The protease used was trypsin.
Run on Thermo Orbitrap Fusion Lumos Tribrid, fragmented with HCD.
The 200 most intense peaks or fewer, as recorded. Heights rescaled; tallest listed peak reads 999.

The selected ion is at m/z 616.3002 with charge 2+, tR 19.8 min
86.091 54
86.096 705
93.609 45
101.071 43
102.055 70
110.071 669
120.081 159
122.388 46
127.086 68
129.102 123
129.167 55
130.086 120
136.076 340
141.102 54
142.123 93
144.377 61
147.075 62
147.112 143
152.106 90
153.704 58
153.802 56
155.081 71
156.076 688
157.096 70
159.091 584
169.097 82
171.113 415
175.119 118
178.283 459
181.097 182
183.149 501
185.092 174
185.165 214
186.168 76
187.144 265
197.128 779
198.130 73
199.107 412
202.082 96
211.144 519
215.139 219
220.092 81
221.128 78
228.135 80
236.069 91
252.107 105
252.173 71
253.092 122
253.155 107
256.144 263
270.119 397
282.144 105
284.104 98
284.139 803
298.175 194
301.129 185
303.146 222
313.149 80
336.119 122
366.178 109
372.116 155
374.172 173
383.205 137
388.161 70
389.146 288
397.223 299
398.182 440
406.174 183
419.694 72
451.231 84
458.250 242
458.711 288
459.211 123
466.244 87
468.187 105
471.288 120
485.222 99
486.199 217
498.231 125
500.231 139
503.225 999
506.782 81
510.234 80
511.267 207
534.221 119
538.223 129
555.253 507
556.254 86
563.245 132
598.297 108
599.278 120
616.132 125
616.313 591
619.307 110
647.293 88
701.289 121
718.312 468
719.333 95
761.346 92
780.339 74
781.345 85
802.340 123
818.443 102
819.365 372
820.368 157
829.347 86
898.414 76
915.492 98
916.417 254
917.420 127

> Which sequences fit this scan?
LTTPTYGDLNH, 0.99

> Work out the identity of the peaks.
86.096 imm. L/I | 110.071 imm. H | 136.076 imm. Y | 156.076 y(1) | 187.144 a(2) | 197.128 b(2)-H2O | 198.130 b(2)-H2O iso1 | 215.139 b(2) | 252.107 y(2)-H2O | 253.092 y(2)-NH3 | 270.119 y(2) | 298.175 b(3)-H2O | 336.119 internal YGD | 366.178 y(3)-NH3 | 383.205 y(3) | 458.711 y(8)++ | 459.211 y(8)++ iso1 | 498.231 y(4) | 500.231 y(9)-H2O++ | 534.221 internal PTYGD | 538.223 y(5)-NH3 | 555.253 y(5) | 556.254 y(5) iso1 | 701.289 y(6)-NH3 | 718.312 y(6) | 802.340 y(7)-NH3 | 819.365 y(7) | 820.368 y(7) iso1 | 898.414 y(8)-H2O | 916.417 y(8) | 917.420 y(8) iso1

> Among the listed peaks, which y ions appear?
y1, y2, y3, y4, y5, y6, y7 and y8.

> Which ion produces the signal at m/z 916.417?
mz=916.417; ion=y(8); description=the last 8 residues (PTYGDLNH), charge 1+